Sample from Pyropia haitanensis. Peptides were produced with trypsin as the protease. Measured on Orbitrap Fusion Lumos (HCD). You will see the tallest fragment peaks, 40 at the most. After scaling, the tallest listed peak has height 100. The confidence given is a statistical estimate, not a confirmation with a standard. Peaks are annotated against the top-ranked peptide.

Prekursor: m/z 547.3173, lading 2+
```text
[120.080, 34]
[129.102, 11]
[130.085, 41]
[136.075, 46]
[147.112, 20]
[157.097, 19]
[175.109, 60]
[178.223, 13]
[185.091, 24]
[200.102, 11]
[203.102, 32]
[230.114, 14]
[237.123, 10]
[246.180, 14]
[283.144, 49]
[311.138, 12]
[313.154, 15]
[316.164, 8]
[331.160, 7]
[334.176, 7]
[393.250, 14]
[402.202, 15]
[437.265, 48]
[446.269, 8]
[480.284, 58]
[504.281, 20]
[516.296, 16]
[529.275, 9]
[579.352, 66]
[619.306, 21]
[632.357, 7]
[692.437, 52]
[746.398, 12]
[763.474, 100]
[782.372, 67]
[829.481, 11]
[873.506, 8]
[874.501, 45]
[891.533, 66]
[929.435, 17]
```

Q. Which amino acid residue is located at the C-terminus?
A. K (lysine).

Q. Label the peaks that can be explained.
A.
mz,ion
147.112,y1
246.180,y2
393.250,y3
480.284,y4
579.352,y5
692.437,y6
763.474,y7
891.533,y8
446.269,y8^2
203.102,b2
331.160,b3
402.202,b4
129.102,y1-H2O
130.085,y1-NH3
874.501,y8-NH3
437.265,y8-H2O^2
185.091,b2-H2O
313.154,b3-H2O
175.109,a2
200.102,internal-QA
230.114,internal-TQ
316.164,internal-VSF-H2O
334.176,internal-VSF
120.080,immonium F

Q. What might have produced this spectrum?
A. TTQAIVSFVK
Reliability: high